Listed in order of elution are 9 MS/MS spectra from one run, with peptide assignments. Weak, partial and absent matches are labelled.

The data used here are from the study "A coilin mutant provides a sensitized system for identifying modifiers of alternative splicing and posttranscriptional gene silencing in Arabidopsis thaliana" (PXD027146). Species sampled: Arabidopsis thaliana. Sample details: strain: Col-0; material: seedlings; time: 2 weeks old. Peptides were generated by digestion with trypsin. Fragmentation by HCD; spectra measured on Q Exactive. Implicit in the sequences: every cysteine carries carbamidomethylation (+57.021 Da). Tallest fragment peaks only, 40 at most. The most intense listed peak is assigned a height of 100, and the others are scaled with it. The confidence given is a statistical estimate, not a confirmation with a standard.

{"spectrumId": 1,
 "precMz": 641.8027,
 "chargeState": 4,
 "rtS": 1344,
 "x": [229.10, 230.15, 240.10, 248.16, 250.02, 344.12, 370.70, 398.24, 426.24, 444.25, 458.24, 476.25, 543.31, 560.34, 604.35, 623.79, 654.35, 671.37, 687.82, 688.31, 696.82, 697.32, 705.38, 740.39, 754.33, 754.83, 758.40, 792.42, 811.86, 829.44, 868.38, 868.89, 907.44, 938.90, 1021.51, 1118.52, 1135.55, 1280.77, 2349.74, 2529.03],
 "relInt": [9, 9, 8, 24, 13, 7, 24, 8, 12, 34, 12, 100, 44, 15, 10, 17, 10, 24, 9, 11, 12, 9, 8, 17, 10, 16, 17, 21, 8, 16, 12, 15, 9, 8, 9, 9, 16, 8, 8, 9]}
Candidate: KSLDVQSANNDEQNNDSTKPMTK
Confidence: 0.99
Theoretical neutral mass: 2563.1820 Da; Intensity explained: 85%; Species: Arabidopsis thaliana
Matched peaks: 229.10 internal-PM, 230.15 y2-H2O, 248.16 y2, 344.12 internal-NND, 370.70 b7-H2O²⁺, 426.24 b4-H2O, 444.25 b4, 458.24 y4-H2O, 476.25 y4, 543.31 b5, 604.35 y5, 623.79 y11-NH3²⁺, 654.35 b6-NH3, 671.37 b6, 687.82 y12-H2O²⁺, 688.31 y12-NH3²⁺, 696.82 y12²⁺, 740.39 b7-H2O, 754.33 y13²⁺, 754.83 y13²⁺ isotope, 758.40 b7, 792.42 y7, 829.44 b8, 868.38 y15²⁺, 868.89 y15²⁺ isotope, 907.44 y8, 938.90 y17-NH3²⁺, 1021.51 y9, 1118.52 y10-NH3, 1135.55 y10

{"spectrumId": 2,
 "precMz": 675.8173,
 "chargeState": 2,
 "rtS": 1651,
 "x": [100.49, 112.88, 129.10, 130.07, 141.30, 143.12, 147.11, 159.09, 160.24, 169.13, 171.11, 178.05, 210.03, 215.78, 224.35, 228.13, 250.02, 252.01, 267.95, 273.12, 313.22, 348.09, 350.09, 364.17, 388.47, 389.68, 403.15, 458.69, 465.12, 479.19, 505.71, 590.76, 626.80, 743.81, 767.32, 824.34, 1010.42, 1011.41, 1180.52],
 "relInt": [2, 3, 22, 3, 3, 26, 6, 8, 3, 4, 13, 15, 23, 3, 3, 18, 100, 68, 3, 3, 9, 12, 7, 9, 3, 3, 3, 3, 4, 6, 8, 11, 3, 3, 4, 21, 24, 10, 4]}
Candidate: AVGIWGCKDCGK
Confidence: 0.99
Theoretical neutral mass: 1349.6220 Da; Intensity explained: 38%; Species: Arabidopsis thaliana
Matched peaks: 129.10 y1-H2O, 143.12 a2, 147.11 y1, 159.09 imm W, 171.11 b2, 228.13 b3, 364.17 y3, 479.19 y4, 505.71 y8²⁺, 590.76 y10²⁺, 767.32 y6, 824.34 y7, 1010.42 y8, 1180.52 y10

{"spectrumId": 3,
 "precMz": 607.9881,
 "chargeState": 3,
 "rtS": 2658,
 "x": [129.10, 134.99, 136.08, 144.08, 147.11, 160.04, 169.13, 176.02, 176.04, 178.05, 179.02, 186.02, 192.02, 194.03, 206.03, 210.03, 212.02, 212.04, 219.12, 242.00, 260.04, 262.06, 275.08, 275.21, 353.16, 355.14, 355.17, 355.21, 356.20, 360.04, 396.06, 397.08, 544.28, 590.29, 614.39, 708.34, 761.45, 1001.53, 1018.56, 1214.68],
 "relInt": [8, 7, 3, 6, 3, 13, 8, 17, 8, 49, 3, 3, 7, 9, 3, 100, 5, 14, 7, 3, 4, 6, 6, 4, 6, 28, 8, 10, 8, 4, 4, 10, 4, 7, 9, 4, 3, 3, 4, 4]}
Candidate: M[+15.9949]VTLM[+15.9949]PVQEFPIEKK
Confidence: 0.90
Theoretical neutral mass: 1820.9416 Da; Intensity explained: 11%; Species: Arabidopsis thaliana
Matched peaks: 129.10 y1-H2O, 147.11 y1, 219.12 a2, 275.21 y2, 544.28 b5-CH4SO, 614.39 y5, 1001.53 y8-NH3, 1018.56 y8, 1214.68 y10

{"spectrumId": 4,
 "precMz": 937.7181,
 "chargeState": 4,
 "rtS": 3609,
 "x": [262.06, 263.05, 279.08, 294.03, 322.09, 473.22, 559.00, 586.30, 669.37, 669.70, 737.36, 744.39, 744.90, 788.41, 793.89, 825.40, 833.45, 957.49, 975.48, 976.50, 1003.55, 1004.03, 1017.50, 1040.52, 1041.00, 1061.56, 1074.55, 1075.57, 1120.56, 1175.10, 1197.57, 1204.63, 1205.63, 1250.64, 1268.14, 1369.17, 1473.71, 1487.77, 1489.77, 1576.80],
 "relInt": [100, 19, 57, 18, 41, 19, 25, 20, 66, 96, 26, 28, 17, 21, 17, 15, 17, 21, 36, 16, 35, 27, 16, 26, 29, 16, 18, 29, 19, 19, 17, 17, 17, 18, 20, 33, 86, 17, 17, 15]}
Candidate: AGGVGMILANGASNGEGLVGDAHLIPACAVGSNEGDRIK
Confidence: 0.60
Matched peaks: 473.22 b6, 586.30 b7, 737.36 y14²⁺, 793.89 y15²⁺, 957.49 y9-H2O, 975.48 y9, 1040.52 y20²⁺, 1074.55 y10, 1175.10 y23²⁺, 1268.14 y25²⁺, 1473.71 y14

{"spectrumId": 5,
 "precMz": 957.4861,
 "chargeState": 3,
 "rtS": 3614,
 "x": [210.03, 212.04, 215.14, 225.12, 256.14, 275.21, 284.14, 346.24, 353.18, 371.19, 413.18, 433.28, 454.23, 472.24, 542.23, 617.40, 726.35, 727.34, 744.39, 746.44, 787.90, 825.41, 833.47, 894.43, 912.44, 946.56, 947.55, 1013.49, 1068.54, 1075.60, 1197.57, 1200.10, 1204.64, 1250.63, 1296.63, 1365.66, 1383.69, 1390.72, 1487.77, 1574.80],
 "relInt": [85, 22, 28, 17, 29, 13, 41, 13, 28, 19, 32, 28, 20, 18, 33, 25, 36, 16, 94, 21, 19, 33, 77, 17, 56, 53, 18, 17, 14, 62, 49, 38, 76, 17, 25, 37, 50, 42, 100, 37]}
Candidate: ELQTPAKENGEVSPWEELSEALSAKK
Confidence: 0.99
Theoretical neutral mass: 2869.4345 Da; Intensity explained: 79%; Species: Arabidopsis thaliana
Matched peaks: 215.14 a2, 225.12 b2-H2O, 256.14 internal-PW-CO, 275.21 y2, 284.14 internal-PW, 346.24 y3, 353.18 b3-H2O, 371.19 b3, 413.18 internal-PWE, 433.28 y4, 454.23 b4-H2O, 472.24 b4, 542.23 internal-PWEE, 617.40 y6, 744.39 y13²⁺, 746.44 y7, 787.90 y14²⁺, 833.47 y8, 946.56 y9, 1068.54 b10, 1075.60 y10, 1197.57 b11, 1200.10 y22²⁺, 1204.64 y11, 1250.63 y23²⁺, 1296.63 b12, 1365.66 b13-H2O, 1383.69 b13, 1390.72 y12, 1487.77 y13, 1574.80 y14

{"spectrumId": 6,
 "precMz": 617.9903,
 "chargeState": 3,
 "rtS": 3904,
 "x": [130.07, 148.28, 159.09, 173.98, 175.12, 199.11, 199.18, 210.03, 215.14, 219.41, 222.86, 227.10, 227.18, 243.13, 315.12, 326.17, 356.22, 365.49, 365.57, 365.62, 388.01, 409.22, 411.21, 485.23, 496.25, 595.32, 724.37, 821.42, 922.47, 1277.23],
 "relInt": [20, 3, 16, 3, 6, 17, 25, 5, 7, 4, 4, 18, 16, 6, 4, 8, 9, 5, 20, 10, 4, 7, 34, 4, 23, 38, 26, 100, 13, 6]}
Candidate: LIELTSSWTPEVSSFR
Confidence: 0.99
Theoretical neutral mass: 1850.9414 Da; Intensity explained: 80%; Species: Arabidopsis thaliana
Matched peaks: 159.09 imm W, 175.12 y1, 199.11 internal-TP, 199.18 a2, 215.14 internal-LT, 227.10 internal-PE, 227.18 b2, 243.13 internal-IE, 326.17 internal-PEV, 356.22 b3, 409.22 y3, 411.21 y7²⁺, 496.25 y4, 595.32 y5, 724.37 y6, 821.42 y7, 922.47 y8

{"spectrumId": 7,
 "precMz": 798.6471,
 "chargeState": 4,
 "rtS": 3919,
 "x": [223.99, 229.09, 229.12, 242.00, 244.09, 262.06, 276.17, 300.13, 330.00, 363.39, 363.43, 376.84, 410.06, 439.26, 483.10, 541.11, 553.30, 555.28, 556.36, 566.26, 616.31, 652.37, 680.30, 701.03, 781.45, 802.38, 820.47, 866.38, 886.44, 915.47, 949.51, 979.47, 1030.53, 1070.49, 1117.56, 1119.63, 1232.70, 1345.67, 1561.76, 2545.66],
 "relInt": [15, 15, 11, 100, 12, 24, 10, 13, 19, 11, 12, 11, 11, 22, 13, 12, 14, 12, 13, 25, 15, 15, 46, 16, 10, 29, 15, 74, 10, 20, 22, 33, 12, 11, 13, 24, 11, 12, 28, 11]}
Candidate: FKPLAGTDEASLDSEPLVENVLWNGNM[+15.9949]TK
Confidence: 0.90
Theoretical neutral mass: 3190.5492 Da; Intensity explained: 45%; Species: Arabidopsis thaliana
Matched peaks: 276.17 b2, 439.26 internal-EPLV, 553.30 internal-PLVEN, 555.28 internal-PLAGTD, 566.26 y5, 616.31 y6-CH4SO, 652.37 internal-PLVENV, 680.30 y6, 802.38 y7-CH4SO, 866.38 y7, 886.44 b17²⁺, 915.47 y8-CH4SO, 979.47 y8, 1030.53 b10, 1117.56 b11, 1345.67 b13

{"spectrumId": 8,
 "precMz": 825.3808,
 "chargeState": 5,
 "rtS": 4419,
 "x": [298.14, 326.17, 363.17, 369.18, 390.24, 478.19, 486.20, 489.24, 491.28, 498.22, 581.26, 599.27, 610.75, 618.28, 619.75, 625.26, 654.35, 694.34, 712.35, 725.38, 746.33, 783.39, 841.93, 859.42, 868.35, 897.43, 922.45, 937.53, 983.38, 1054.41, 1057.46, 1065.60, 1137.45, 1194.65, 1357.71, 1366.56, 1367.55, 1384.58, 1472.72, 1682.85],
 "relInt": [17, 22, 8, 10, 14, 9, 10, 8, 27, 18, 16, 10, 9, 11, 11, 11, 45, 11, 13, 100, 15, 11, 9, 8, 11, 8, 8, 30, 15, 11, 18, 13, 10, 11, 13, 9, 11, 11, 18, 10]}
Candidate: YAQDFNEDATTQPAEAETLANCPIDYEQLVAYTGSVK
Confidence: 0.90
Theoretical neutral mass: 4121.8688 Da; Intensity explained: 82%; Species: Arabidopsis thaliana
Matched peaks: 298.14 internal-PAE, 326.17 internal-PID, 363.17 b3, 369.18 internal-PAEA, 390.24 y4, 478.19 b4, 486.20 internal-CPID, 489.24 internal-PIDY, 491.28 y5, 498.22 internal-PAEAE, 599.27 internal-PAEAET, 618.28 internal-PIDYE, 625.26 b5, 654.35 y6, 725.38 y7, 746.33 internal-PIDYEQ, 841.93 y15²⁺, 868.35 b7, 937.53 y9, 983.38 b8, 1054.41 b9, 1065.60 y10, 1137.45 b10-H2O, 1194.65 y11, 1357.71 y12, 1366.56 b12-H2O, 1367.55 b12-NH3, 1384.58 b12, 1472.72 y13, 1682.85 y15

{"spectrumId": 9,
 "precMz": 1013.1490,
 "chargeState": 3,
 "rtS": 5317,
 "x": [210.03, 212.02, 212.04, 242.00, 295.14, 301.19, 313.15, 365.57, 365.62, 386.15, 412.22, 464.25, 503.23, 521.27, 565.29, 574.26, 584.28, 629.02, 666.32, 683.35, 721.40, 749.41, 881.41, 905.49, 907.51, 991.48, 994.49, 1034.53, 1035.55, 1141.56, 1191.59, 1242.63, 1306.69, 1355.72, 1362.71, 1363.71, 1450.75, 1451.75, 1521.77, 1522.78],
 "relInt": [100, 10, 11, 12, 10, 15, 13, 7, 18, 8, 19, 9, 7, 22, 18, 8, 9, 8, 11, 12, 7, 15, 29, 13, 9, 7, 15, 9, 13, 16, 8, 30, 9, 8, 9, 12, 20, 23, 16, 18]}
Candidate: AMNPGLVYDITNDDYITFLCSIGYGPK
Confidence: 0.90
Theoretical neutral mass: 3036.4249 Da; Intensity explained: 30%; Species: Arabidopsis thaliana
Matched peaks: 301.19 y3, 464.25 y4, 521.27 y5, 584.28 b6, 666.32 b7-NH3, 683.35 b7, 721.40 y7, 881.41 y8, 994.49 y9, 1141.56 y10, 1242.63 y11, 1355.72 y12